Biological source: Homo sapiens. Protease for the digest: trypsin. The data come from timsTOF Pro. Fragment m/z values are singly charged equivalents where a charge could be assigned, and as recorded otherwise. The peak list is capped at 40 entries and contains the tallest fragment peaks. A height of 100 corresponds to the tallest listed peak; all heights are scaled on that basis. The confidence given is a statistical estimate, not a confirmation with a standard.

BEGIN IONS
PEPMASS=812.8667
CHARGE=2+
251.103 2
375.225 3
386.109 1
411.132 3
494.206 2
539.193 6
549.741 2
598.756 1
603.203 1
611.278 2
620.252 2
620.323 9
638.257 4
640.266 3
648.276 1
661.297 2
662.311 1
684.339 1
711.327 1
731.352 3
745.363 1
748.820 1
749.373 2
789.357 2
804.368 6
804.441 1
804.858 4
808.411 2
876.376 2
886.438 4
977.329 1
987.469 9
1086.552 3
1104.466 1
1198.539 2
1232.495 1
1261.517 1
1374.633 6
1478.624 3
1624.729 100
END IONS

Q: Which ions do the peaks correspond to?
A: 251.103 (b2), 375.225 (y3), 411.132 (b3), 494.206 (b8-18^2), 539.193 (b4), 620.252 (b5-18), 620.323 (y6), 638.257 (b5), 731.352 (y7-18), 749.373 (y7), 804.368 (precursor-17^2), 876.376 (b7), 886.438 (y8), 987.469 (y9), 1086.552 (y10), 1232.495 (b11-18), 1374.633 (y12), 1478.624 (b13), 1624.729 (precursor)

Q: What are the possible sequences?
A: YSC[+57.0215]QVTHEGSTVEK - 0.99

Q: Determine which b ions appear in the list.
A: b2, b3, b4, b5, b7 and b13.